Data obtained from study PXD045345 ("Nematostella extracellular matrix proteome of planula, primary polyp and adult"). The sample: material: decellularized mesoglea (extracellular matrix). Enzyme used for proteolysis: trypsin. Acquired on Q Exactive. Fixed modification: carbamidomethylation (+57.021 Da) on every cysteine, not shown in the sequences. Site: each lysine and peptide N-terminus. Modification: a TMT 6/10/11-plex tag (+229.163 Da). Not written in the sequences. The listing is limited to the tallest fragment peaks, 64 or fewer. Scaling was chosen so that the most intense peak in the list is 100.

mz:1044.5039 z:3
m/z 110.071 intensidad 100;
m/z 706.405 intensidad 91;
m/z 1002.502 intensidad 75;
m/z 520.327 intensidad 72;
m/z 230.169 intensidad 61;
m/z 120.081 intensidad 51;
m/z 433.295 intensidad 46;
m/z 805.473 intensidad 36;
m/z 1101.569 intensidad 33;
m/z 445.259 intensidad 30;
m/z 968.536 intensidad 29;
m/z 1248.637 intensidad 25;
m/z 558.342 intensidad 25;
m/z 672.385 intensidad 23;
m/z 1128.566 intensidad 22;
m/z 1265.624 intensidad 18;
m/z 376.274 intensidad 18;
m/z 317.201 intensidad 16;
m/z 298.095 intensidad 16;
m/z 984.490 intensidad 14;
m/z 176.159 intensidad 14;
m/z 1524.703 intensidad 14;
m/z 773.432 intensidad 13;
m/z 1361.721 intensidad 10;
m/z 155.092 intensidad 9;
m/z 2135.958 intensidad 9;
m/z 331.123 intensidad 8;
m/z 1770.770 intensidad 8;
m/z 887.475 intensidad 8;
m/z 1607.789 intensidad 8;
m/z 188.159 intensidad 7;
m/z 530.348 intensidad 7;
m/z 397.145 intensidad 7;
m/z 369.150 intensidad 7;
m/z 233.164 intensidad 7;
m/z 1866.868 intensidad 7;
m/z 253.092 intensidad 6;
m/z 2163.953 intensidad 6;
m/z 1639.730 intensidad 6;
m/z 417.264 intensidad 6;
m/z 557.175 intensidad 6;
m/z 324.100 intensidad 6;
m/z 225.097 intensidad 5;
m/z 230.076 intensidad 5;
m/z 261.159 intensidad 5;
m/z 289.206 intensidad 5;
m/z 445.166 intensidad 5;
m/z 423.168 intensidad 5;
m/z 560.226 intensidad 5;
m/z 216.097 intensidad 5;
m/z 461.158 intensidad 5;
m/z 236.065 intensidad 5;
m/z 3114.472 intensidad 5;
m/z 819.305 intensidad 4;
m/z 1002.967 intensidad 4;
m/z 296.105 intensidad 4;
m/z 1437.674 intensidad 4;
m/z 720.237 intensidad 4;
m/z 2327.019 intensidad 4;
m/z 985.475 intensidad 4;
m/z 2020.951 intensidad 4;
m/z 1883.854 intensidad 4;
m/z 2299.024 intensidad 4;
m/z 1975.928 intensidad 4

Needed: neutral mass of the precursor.
3130.490 Da; that is (m/z − 1.00728) times 3.

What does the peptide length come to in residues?
The peptide is 23 residues long.

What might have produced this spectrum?
1) SQLNTNDVFIMDSGDHCYVWSGK 0.99

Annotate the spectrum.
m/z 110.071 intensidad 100 [immonium H];
m/z 706.405 intensidad 91 [y4];
m/z 1002.502 intensidad 75 [b7];
m/z 520.327 intensidad 72 [y3];
m/z 230.169 intensidad 61 [intact tag];
m/z 120.081 intensidad 51 [immonium F];
m/z 433.295 intensidad 46 [y2];
m/z 805.473 intensidad 36 [y5];
m/z 1101.569 intensidad 33 [b8];
m/z 445.259 intensidad 30 [b2];
m/z 968.536 intensidad 29 [y6];
m/z 1248.637 intensidad 25 [b9];
m/z 558.342 intensidad 25 [b3];
m/z 672.385 intensidad 23 [b4];
m/z 1128.566 intensidad 22 [y7];
m/z 1265.624 intensidad 18 [y8];
m/z 376.274 intensidad 18 [y1];
m/z 317.201 intensidad 16 [b1];
m/z 298.095 intensidad 16 [internal HC];
m/z 984.490 intensidad 14 [b7-H2O];
m/z 176.159 intensidad 14 [unknown];
m/z 1524.703 intensidad 14 [y11];
m/z 773.432 intensidad 13 [b5];
m/z 1361.721 intensidad 10 [b10];
m/z 155.092 intensidad 9 [unknown];
m/z 2135.958 intensidad 9 [a17];
m/z 331.123 intensidad 8 [internal TND];
m/z 1770.770 intensidad 8 [y13];
m/z 887.475 intensidad 8 [b6];
m/z 1607.789 intensidad 8 [b12];
m/z 188.159 intensidad 7 [unknown];
m/z 530.348 intensidad 7 [a3];
m/z 397.145 intensidad 7 [internal SGDH];
m/z 369.150 intensidad 7 [unknown];
m/z 233.164 intensidad 7 [internal FI-CO];
m/z 1866.868 intensidad 7 [b15];
m/z 253.092 intensidad 6 [internal DH];
m/z 2163.953 intensidad 6 [b17];
m/z 1639.730 intensidad 6 [y12];
m/z 417.264 intensidad 6 [a2];
m/z 557.175 intensidad 6 [unknown];
m/z 324.100 intensidad 6 [internal CY];
m/z 225.097 intensidad 5 [internal DH-CO];
m/z 230.076 intensidad 5 [internal ND];
m/z 261.159 intensidad 5 [internal FI];
m/z 289.206 intensidad 5 [a1];
m/z 445.166 intensidad 5 [internal NTND];
m/z 423.168 intensidad 5 [internal CYV];
m/z 560.226 intensidad 5 [internal HCYV];
m/z 216.097 intensidad 5 [internal NT];
m/z 461.158 intensidad 5 [internal HCY];
m/z 236.065 intensidad 5 [unknown];
m/z 3114.472 intensidad 5 [unknown];
m/z 819.305 intensidad 4 [unknown];
m/z 1002.967 intensidad 4 [unknown];
m/z 296.105 intensidad 4 [internal CY-CO];
m/z 1437.674 intensidad 4 [y10];
m/z 720.237 intensidad 4 [unknown];
m/z 2327.019 intensidad 4 [b18];
m/z 985.475 intensidad 4 [b7-NH3];
m/z 2020.951 intensidad 4 [unknown];
m/z 1883.854 intensidad 4 [y14];
m/z 2299.024 intensidad 4 [a18];
m/z 1975.928 intensidad 4 [unknown]